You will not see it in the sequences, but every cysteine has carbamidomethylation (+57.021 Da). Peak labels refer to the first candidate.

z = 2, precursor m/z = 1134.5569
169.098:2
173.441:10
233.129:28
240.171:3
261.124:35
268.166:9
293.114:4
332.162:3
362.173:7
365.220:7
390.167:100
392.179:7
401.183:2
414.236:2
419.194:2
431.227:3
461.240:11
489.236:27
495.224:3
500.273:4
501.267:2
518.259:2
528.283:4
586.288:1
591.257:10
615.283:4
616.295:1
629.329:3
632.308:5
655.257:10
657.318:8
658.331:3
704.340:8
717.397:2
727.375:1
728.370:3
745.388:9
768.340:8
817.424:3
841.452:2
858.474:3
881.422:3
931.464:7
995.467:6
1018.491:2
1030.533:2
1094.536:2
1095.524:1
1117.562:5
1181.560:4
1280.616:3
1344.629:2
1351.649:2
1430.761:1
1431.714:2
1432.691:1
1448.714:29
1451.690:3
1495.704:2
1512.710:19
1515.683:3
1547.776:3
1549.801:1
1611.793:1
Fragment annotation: 240.171 is a3 | 268.166 is b3 | 365.220 is b4 | 431.227 is y5-CH4SO | 495.224 is y5 | 528.283 is b5 | 591.257 is y6-CH4SO | 629.329 is a6 | 655.257 is y6 | 657.318 is b6 | 704.340 is y7-CH4SO | 768.340 is y7 | 817.424 is y8-CH4SO | 881.422 is y8 | 931.464 is y9-CH4SO | 995.467 is y9 | 1030.533 is y10-CH4SO | 1094.536 is y10 | 1181.560 is y11 | 1344.629 is y12 | 1495.704 is y14-NH3 | 1512.710 is y14 | 1611.793 is y15
Candidates:
* [Delta:H(2)C(2)]-AGIPYEVPAYSVNIICGSGM[Oxidation]K, probability 90%
Monoisotopic mass: 2267.0966 Da
Precursor error: +1.2 ppm
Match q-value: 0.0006
Protein match: Acetyl-CoA C-acetyltransferase (atoB, D5RE94)
Location: 73-93
Species: Fusobacterium nucleatum
Order not shown by the fragments: A1-I3, P8-A9, G17-K21

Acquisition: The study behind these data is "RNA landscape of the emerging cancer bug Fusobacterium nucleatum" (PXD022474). Sample: Fusobacterium nucleatum subsp. nucleatum ATCC 23726. The sample: strain: ATCC 23726. Cleaved with trypsin. MS instrument: Orbitrap Fusion | fragmentation: HCD.